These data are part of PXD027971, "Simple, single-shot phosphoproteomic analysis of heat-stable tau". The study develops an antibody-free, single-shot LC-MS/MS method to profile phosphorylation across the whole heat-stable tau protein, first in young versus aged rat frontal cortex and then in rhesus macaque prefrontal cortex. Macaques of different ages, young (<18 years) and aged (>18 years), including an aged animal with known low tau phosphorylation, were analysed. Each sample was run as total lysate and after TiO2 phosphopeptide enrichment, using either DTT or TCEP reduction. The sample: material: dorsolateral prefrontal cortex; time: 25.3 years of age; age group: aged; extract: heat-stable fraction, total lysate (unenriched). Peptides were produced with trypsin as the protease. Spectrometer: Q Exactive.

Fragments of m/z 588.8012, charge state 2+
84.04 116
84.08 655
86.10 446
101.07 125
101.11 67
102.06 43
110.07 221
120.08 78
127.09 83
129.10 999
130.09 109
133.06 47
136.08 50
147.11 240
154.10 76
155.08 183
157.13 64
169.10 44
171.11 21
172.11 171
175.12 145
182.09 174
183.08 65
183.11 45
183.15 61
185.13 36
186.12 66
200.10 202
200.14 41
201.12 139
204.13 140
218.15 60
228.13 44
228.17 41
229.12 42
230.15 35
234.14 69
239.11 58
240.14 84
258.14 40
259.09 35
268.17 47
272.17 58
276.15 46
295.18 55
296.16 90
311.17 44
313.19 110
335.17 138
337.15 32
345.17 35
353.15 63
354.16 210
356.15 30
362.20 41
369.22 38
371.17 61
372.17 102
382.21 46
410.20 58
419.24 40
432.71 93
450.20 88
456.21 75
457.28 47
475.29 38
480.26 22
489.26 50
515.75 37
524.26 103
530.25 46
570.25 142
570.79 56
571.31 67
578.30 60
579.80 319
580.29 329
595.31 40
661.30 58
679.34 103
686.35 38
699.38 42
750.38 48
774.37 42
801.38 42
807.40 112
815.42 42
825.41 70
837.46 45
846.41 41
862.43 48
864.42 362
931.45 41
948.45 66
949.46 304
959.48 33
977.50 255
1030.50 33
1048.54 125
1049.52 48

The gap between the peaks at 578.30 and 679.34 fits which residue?
The two peaks differ by 101.04; this matches threonine (T), residue mass 101.05.

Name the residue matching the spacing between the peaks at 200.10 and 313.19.
The observed gap, 113.09, agrees with the residue mass of leucine or isoleucine (L/I), 113.08.

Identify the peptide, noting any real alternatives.
QALGGATKDMGK, 90%

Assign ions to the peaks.
84.04 [Imm-Q-NH3], 84.08 [Imm-K-NH3], 86.10 [Imm-L/I], 101.07 [a(1)], 101.11 [Imm-K], 129.10 [y(1)-H2O], 130.09 [y(1)-NH3], 147.11 [y(1)], 157.13 [AL-CO internal], 171.11 [LG internal], 172.11 [a(2)], 182.09 [b(2)-H2O], 183.08 [b(2)-NH3], 185.13 [AL internal], 186.12 [y(2)-H2O], 200.10 [b(2)], 204.13 [y(2)], 228.13 [LGG internal], 230.15 [TK internal], 295.18 [b(3)-H2O], 296.16 [b(3)-NH3], 313.19 [b(3)], 335.17 [y(3)], 345.17 [TKD internal], 410.20 [b(5)-NH3], 432.71 [y(9)²⁺], 450.20 [y(4)], 480.26 [b(6)-H2O], 489.26 [y(10)²⁺], 515.75 [b(11)²⁺], 578.30 [y(5)], 579.80 [precursor-H2O²⁺], 580.29 [precursor-NH3²⁺], 679.34 [y(6)], 750.38 [y(7)], 807.40 [y(8)], 825.41 [b(9)-NH3], 846.41 [y(9)-H2O], 864.42 [y(9)], 977.50 [y(10)], 1030.50 [b(11)], 1048.54 [y(11)]

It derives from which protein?
Complexin-1 (Cplx1, P63041, Rattus norvegicus), residues 7 to 18 (not unique: other genes encoding it, 2).

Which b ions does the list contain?
b2, b3 and b11.

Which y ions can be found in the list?
y1, y2, y3, y4, y5, y6, y7, y8, y9, y10 and y11.

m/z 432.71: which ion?
m/z 432.71 represents y(9)²⁺, namely the last 9 residues (GGATKDMGK), charge 2+.